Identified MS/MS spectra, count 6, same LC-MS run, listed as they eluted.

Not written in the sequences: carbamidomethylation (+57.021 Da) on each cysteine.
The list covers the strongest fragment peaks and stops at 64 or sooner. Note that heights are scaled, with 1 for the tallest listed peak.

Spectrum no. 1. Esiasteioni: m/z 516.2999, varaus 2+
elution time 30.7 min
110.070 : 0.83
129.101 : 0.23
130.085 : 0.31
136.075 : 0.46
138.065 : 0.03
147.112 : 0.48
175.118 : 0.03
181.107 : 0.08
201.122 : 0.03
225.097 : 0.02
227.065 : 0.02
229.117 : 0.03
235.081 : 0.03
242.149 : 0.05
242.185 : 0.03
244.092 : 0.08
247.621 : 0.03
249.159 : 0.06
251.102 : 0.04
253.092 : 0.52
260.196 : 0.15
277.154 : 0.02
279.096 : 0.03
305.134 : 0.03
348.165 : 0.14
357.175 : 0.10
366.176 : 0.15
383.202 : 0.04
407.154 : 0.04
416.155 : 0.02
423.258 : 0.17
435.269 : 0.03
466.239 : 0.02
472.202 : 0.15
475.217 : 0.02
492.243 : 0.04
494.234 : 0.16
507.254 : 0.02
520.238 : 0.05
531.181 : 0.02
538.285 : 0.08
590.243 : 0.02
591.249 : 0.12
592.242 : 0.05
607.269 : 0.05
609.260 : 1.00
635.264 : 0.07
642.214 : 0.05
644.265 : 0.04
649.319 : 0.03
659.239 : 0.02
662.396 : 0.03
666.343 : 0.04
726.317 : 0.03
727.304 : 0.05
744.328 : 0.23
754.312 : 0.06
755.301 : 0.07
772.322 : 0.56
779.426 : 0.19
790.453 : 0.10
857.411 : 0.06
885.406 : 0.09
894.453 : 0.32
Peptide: IQQNIFLR (confidence 90%)
Theoretical neutral mass: 1030.5924 Da; Precursor mass error: -6.9 ppm; Explained intensity: 3%; Cleavages seen: 4 of 7; Organism: Flavobacterium johnsoniae
Matched peaks: y1 175.118; b2 242.149; y3 435.269; b4-H2O 466.239; y5 662.396; y6 790.453

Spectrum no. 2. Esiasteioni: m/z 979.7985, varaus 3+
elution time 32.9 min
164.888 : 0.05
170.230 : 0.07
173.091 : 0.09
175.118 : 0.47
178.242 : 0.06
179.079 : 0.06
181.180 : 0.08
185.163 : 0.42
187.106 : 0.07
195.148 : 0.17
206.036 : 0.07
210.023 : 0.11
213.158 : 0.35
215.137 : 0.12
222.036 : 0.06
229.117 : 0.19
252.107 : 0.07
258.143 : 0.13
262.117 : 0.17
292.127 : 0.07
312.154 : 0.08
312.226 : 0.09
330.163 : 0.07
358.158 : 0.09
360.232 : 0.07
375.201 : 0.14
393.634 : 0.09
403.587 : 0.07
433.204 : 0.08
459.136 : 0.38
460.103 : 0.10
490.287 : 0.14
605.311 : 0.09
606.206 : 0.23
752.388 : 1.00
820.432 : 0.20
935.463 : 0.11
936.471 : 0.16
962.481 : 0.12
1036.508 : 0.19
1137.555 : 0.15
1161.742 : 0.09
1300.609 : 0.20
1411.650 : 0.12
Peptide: VLVEEEM(+15.99)GGVTYSVQYTTDSKDTLEK (confidence 90%)
Theoretical neutral mass: 2936.3849 Da; Precursor mass error: -3.8 ppm; Explained intensity: 38%; Cleavages seen: 9 of 25; Organism: Flavobacterium johnsoniae
Matched peaks: a2 185.163; b2-H2O 195.148; b2 213.158; y2-H2O 258.143; internal DTL-H2O 312.154; b3 312.226; internal DTL 330.163; internal VEE 358.158; y4 490.287; y5 605.311; y7 820.432; y8 935.463; y9 1036.508; y10 1137.555; y11 1300.609; y12-NH3 1411.650

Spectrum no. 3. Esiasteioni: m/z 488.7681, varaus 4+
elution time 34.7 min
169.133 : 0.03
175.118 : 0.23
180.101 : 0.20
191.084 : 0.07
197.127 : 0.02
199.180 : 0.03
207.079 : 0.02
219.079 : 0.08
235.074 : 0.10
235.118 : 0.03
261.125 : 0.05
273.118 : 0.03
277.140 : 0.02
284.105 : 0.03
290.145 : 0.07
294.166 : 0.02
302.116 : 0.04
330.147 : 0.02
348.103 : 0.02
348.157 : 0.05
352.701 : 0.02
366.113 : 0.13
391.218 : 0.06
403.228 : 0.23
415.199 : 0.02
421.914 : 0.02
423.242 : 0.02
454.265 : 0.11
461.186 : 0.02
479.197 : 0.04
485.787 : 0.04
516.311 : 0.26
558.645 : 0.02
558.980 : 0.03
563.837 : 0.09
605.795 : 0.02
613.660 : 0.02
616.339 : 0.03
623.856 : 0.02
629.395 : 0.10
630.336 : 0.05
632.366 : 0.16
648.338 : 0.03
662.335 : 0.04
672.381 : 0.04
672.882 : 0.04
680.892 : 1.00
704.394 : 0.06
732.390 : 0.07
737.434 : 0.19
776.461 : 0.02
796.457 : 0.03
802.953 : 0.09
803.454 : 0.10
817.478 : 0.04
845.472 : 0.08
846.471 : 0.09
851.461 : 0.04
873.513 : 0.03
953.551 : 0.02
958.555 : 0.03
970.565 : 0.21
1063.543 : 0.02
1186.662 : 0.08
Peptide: IM(+15.99)SMLPHRPPFLLIDR (confidence 99%)
Theoretical neutral mass: 1951.0536 Da; Precursor mass error: -5.3 ppm; Explained intensity: 81%; Cleavages seen: 15 of 15; Organism: Flavobacterium johnsoniae
Matched peaks: y1 175.118; internal SM-CO 191.084; b2-CH4SO 197.127; internal M(+15.99)S-CO 207.079; internal SM 219.079; internal M(+15.99)S 235.074; internal PH 235.118; b2 261.125; y2-NH3 273.118; y2 290.145; internal HR 294.166; b3-H2O 330.147; internal M(+15.99)SM-H2O 348.103; b3 348.157; internal M(+15.99)SM 366.113; internal PHR 391.218; y3 403.228; b4-CH4SO 415.199; y10+++ 421.914; y11+++ 454.265; b4-H2O 461.186; b4 479.197; y8++ 485.787; y4 516.311; y9++ 563.837; y15+++ 613.660; y10-NH3++ 623.856; y5 629.395; y10++ 632.366; b11++ 662.335; y11-NH3++ 672.381; y11-NH3++ 13C 672.882; y11++ 680.892; internal PHRPPF 732.390; y12++ 737.434; y6 776.461; y13++ 802.953; y13++ 13C 803.454; y14++ 846.471; y7 873.513; y8 970.565

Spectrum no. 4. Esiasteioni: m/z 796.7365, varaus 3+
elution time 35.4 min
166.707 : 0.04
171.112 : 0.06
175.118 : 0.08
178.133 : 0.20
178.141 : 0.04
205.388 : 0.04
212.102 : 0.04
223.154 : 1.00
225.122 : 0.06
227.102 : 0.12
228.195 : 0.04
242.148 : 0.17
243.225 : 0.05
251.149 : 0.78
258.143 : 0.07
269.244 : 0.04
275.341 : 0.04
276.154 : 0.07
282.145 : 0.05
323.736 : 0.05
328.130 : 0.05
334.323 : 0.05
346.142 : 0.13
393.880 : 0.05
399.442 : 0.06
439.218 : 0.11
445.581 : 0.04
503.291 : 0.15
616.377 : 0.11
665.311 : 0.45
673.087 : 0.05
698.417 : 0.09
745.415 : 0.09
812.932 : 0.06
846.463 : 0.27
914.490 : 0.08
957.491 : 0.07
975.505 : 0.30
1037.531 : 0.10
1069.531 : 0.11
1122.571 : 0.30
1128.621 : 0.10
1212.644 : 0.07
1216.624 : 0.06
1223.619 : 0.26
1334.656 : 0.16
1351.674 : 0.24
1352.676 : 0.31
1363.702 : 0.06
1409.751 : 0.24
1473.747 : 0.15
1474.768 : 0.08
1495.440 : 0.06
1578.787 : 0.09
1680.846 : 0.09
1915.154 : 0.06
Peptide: HLPTM(+15.99)LTTDLSLRLDPEYEK (confidence 90%)
Theoretical neutral mass: 2387.2043 Da; Precursor mass error: -6.9 ppm; Explained intensity: 42%; Cleavages seen: 5 of 19; Organism: Flavobacterium johnsoniae
Matched peaks: a2 223.154; b2 251.149; y2-H2O 258.143; y2 276.154; internal PTM(+15.99)-H2O 328.130; internal PTM(+15.99) 346.142; y3 439.218; y5 665.311; b17++ 975.505; y18-CH4SO++ 1037.531; y18++ 1069.531; y13 1578.787

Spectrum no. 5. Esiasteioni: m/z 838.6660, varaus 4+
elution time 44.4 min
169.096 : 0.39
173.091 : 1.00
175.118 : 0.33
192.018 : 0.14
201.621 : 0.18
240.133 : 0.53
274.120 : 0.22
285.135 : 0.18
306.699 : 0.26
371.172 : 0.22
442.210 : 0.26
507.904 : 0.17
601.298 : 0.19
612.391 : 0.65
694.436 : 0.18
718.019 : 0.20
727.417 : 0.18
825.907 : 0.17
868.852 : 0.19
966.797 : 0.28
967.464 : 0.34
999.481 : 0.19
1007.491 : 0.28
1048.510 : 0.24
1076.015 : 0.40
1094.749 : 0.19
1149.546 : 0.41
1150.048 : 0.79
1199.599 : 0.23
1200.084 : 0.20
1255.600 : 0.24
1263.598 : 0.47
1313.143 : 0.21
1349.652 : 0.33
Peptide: TALPAAMAVEVFHNFSLVHDDIMDDAPLRR (confidence 90%)
Theoretical neutral mass: 3350.6540 Da; Precursor mass error: -5.7 ppm; Explained intensity: 70%; Cleavages seen: 11 of 29; Organism: Flavobacterium johnsoniae
Matched peaks: internal PA 169.096; b2 173.091; y1 175.118; internal PAA 240.133; internal AAM 274.120; internal FH 285.135; y5++ 306.699; internal PAAM 371.172; internal PAAMA 442.210; y10++ 601.298; y5 612.391; y6 727.417; y25+++ 966.797; y17++ 1007.491; y18++ 1076.015; y19++ 1149.546; y19++ 13C 1150.048; b23++ 1255.600; y21++ 1263.598

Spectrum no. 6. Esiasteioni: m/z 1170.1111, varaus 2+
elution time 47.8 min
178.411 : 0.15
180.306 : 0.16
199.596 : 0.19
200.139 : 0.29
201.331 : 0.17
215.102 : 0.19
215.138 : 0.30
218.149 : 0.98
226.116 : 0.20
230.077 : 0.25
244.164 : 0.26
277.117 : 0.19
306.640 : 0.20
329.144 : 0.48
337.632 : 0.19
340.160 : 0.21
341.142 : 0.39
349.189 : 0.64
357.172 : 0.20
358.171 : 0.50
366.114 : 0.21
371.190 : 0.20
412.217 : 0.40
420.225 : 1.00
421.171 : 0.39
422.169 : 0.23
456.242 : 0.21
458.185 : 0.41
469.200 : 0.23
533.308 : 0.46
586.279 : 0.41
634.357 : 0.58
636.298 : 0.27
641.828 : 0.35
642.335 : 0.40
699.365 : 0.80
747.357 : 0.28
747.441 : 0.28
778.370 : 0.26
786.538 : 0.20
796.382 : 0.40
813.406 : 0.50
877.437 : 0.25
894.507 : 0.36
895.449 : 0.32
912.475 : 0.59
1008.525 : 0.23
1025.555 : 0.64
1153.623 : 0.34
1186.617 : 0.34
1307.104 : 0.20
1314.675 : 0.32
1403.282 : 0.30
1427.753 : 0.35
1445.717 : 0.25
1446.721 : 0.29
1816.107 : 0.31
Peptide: KNDVELNVLQEYFLTIAMAK (confidence 99%)
Theoretical neutral mass: 2338.2243 Da; Precursor mass error: -7.1 ppm; Explained intensity: 76%; Cleavages seen: 15 of 19; Organism: Flavobacterium johnsoniae
Matched peaks: y2-H2O 200.139; internal DV 215.102; internal LT 215.138; y2 218.149; b2-NH3 226.116; internal ND 230.077; internal NDV 329.144; b3-H2O 340.160; b3-NH3 341.142; y3 349.189; internal ELN 357.172; b3 358.171; internal LQE 371.190; y4 420.225; internal QEY 421.171; internal VELN 456.242; internal NDVE 458.185; y5 533.308; b5 586.279; y6 634.357; b11++ 641.828; b11++ 13C 642.335; b6 699.365; y7 747.441; b7-NH3 796.382; b7 813.406; y8 894.507; b8-NH3 895.449; b8 912.475; b9-NH3 1008.525; b9 1025.555; b10 1153.623; y10 1186.617; y11 1314.675; y12 1427.753; b12 1445.717; b12 13C 1446.721

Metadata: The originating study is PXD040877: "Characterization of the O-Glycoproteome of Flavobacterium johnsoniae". Species: Flavobacterium johnsoniae UW101. Experimental condition: strain: UW101; material: soluble fraction; extract: SDS-PAGE gel bands, trypsin digest. The protease used was trypsin. Acquisition was done on Orbitrap Fusion Lumos.